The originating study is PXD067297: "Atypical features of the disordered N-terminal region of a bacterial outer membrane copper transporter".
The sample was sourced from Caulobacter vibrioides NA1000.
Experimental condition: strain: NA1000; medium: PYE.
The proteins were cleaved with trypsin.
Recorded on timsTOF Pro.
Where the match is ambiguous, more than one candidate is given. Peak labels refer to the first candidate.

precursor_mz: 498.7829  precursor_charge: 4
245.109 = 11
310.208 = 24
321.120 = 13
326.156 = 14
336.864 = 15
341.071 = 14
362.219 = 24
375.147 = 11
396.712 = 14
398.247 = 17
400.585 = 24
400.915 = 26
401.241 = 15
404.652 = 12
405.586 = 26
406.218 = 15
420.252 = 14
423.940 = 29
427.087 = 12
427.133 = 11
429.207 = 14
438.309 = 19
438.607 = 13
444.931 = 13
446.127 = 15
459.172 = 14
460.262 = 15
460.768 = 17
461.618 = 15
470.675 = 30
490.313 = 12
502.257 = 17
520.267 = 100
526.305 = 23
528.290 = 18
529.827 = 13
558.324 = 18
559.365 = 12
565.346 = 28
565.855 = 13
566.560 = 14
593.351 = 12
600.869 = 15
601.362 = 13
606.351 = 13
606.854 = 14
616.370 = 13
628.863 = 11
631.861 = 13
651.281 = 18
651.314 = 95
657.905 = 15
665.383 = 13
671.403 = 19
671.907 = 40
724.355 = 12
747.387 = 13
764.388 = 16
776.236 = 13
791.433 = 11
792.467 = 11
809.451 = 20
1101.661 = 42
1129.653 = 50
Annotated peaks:
  310.208 internal PIV
  326.156 y7^2+
  398.247 b3
  401.241 y12^3+
  460.262 b8^2+
  460.768 b8^2+ isotope
  502.257 y6-H2O
  520.267 y6
  526.305 b4
  528.290 y11-H2O^2+
  606.351 b11-NH3^2+
  606.854 b11-NH3^2+ isotope
  651.314 y7
  671.403 b12^2+
  764.388 y8
  791.433 b7
  1101.661 a10
  1129.653 b10
Potential peptides:
* RLQQAGHKPIVLMGGGTTK (good)
PTMs: none
Matched intensity: 41%
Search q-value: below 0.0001
Species: Caulobacter vibrioides
Residues the ladder does not order: R1-Q3, A5-H7, P9-I10, G14-K19